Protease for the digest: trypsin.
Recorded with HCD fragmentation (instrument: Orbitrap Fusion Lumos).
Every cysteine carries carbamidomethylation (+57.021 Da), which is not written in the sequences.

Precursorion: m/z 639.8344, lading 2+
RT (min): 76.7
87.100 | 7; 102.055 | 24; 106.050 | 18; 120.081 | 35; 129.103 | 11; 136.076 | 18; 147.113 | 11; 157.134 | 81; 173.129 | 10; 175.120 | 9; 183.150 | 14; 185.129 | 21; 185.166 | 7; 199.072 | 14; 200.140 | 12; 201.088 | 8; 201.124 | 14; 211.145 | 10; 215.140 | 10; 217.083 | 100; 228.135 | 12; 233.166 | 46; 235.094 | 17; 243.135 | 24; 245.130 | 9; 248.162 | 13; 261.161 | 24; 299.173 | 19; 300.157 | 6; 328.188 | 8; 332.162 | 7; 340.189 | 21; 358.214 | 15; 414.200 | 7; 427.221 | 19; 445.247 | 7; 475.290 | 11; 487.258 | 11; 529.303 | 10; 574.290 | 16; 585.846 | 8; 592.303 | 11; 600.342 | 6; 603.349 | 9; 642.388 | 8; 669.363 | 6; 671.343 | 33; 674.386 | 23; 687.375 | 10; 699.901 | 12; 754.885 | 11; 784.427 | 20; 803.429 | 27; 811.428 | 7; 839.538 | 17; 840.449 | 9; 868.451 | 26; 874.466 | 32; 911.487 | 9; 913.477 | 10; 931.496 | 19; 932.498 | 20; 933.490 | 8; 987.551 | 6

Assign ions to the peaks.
{"y1": 106.05, "y2": 235.09, "y5": 592.30, "b2": 261.16, "b3": 358.21, "b5": 600.34, "b6": 687.38, "b7": 784.43, "b8": 931.50, "y2-H2O": 217.08, "y5-H2O": 574.29, "b6-H2O": 669.36, "a2": 233.17, "SPF internal": 332.16, "PIE internal": 340.19, "PIES internal": 427.22, "SPFI internal": 445.25, "FPIE internal": 487.26, "PIESPF internal": 671.34, "immonium E": 102.06, "immonium F": 120.08, "b8 isotope": 932.50}

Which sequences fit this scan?
1. IFPIESPFIES, near certain

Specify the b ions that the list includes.
b2, b3, b5, b6, b7 and b8.

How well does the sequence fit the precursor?
The expected m/z is 639.8345, making the error -0.1 ppm.

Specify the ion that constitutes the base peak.
m/z 217.083: y2-H2O, the last 2 residues (ES), charge 1+ after loss of water.

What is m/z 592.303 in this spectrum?
The ion at m/z 592.303 is y5, corresponding to the last 5 residues (PFIES), charge 1+.